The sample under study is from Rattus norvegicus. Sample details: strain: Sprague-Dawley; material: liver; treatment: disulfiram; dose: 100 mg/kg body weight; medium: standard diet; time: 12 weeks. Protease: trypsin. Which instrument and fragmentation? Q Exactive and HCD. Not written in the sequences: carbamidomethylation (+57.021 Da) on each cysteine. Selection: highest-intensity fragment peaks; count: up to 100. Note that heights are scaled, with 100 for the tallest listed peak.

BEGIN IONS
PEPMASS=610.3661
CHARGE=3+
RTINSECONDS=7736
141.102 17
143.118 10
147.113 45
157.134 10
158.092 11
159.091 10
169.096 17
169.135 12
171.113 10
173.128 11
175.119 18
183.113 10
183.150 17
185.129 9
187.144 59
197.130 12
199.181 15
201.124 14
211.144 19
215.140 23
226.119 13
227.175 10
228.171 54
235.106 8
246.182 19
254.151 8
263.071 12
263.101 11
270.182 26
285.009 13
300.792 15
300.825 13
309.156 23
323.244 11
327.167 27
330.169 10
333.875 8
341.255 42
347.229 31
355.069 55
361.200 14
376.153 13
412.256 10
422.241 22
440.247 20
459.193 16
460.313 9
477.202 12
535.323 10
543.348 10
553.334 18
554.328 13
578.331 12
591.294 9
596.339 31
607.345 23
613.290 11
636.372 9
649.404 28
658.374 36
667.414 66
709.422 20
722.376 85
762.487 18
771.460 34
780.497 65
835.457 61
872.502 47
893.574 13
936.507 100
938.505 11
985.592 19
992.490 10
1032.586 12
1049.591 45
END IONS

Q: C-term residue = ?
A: K, that is, lysine.

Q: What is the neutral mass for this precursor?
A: That works out to 1828.076 Da: (m/z − 1.00728) × 3.

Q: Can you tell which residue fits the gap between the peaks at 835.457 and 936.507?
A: Taking the difference yields 101.050, in agreement with threonine (T), residue mass 101.048.

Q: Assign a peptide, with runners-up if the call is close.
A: VKIPAGTILTLDM[Oxidation]LTVK
How sure: confident, 99%

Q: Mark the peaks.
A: 147.113 -> y1 | 246.182 -> y2 | 347.229 -> y3 | 460.313 -> y4 | 607.345 -> y5 | 722.376 -> y6 | 835.457 -> y7 | 936.507 -> y8 | 1049.591 -> y9 | 228.171 -> b2 | 341.255 -> b3 | 667.414 -> b7 | 780.497 -> b8 | 893.574 -> b9 | 543.348 -> y5-CH4SO | 658.374 -> y6-CH4SO | 771.460 -> y7-CH4SO | 872.502 -> y8-CH4SO | 985.592 -> y9-CH4SO | 211.144 -> b2-NH3 | 323.244 -> b3-H2O | 649.404 -> b7-H2O | 762.487 -> b8-H2O | 141.102 -> internal PA-CO | 169.096 -> internal PA | 173.128 -> internal TV-CO | 183.113 -> internal TV-H2O | 187.144 -> internal TI-CO | 197.130 -> internal TI-H2O | 199.181 -> internal IL-CO | 201.124 -> internal TV | 215.140 -> internal TI | 226.119 -> internal PAG | 227.175 -> internal IL | 263.071 -> internal DM[Oxidation] | 327.167 -> internal PAGT | 376.153 -> internal LDM[Oxidation] | 440.247 -> internal PAGTI | 477.202 -> internal TLDM[Oxidation] | 553.334 -> internal PAGTIL

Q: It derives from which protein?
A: N-acetylneuraminate-9-phosphate synthase (Nans, A0A8I6GKW3), residues 299 to 315; it is shared, with other genes numbering 1.